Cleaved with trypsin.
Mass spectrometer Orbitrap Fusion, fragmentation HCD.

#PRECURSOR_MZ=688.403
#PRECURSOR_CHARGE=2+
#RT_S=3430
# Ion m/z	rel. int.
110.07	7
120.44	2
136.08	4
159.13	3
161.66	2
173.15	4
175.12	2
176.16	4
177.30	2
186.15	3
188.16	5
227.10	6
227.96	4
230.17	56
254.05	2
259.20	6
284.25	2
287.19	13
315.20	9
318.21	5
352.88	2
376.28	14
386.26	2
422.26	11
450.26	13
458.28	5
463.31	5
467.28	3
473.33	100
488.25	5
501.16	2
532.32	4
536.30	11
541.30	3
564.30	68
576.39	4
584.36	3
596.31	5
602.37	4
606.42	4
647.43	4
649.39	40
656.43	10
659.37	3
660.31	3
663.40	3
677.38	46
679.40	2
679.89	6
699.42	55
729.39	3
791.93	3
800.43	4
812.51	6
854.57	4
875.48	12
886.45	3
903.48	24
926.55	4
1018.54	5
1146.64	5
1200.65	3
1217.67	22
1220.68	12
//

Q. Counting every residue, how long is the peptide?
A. Peptide length = 8 residues.

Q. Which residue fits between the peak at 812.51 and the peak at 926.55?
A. The residue matching the gap of 114.04 is asparagine (N), residue mass 114.04.

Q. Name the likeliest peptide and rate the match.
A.
* (tmt)-GYNLPQ(deam)PK(tmt)	very high, 99%

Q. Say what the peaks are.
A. immonium Y 136.08, internal PQ(deam) 227.10, cleaved tag 230.17, a1 259.20, b1 287.19, y1 376.28, a2 422.26, b2 450.26, y2 473.33, a3 536.30, b3 564.30, y3-H2O 584.36, y3 602.37, a4 649.39, b4-H2O 659.37, b4 677.38, precursor-H2O²⁺ 679.40, precursor-NH3²⁺ 679.89, y4 699.42, y5 812.51, a6 875.48, b6-NH3 886.45, b6 903.48, y6 926.55

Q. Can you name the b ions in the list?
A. b1, b2, b3, b4 and b6.

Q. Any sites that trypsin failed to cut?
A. Missed sites: 0.